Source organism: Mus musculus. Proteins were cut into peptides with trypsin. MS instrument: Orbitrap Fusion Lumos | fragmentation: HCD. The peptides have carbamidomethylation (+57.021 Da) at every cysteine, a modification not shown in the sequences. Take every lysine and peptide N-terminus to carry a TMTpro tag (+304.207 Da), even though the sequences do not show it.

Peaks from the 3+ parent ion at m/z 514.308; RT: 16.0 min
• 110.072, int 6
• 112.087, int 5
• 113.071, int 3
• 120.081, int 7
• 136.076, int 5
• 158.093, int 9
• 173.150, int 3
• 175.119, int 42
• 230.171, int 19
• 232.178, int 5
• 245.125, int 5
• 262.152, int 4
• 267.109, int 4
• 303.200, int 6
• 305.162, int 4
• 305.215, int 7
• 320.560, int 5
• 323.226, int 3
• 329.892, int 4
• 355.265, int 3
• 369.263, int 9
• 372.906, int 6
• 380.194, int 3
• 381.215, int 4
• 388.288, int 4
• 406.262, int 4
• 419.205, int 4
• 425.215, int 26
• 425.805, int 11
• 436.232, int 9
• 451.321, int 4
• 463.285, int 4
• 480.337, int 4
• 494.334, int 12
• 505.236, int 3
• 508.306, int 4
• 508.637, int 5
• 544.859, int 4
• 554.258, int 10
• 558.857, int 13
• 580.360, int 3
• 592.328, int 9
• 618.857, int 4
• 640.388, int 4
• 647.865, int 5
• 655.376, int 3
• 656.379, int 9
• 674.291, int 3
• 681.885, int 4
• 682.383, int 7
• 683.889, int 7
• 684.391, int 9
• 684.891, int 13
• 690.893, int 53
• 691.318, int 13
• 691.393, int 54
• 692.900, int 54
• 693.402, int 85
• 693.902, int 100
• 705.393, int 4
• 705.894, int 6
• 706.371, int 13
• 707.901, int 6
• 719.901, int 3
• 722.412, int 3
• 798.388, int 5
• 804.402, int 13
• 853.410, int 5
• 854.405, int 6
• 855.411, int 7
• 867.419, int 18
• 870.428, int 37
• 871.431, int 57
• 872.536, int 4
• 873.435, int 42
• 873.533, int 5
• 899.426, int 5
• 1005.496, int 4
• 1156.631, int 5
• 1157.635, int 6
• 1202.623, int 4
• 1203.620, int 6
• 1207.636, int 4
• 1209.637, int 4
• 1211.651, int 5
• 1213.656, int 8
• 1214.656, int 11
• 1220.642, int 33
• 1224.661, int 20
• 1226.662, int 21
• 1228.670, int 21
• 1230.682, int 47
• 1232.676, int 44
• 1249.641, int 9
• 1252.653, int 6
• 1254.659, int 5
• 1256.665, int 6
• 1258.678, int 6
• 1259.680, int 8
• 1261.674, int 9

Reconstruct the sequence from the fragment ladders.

The 3+ precursor at m/z 514.308 corresponds to a neutral mass of 1539.902 Da.

y ions: C-terminus first, starting mass water plus a proton (19.018):
y1 175.119: +156.101 = R
y2 262.152: +87.033 = S
y3 425.215: +163.063 = Y
y4 554.258: +129.043 = E
y5 691.318: +137.060 = H
y6 804.402: +113.084 = L/I
Subtract the last y ion from the whole peptide (MH+): 736.51 = K(+304.21) with the terminal +304.21

The peptide KLHEYSR is the match, with a theoretical mass of 1539.902 Da. Caveat: nothing in these steps tells L from I.

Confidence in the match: 0.99
Fragment matches:
110.072,imm. H
112.087,imm. R-NH3
136.076,imm. Y
158.093,y1-NH3
175.119,y1
245.125,y2-NH3
262.152,y2
305.215,intact tag
369.263,b1++
425.215,y3
425.805,b2++
494.334,b3++
508.306,parent-H2O+++
508.637,parent-NH3+++
554.258,y4
558.857,b4++
640.388,b5++
674.291,y5-NH3
691.318,y5
804.402,y6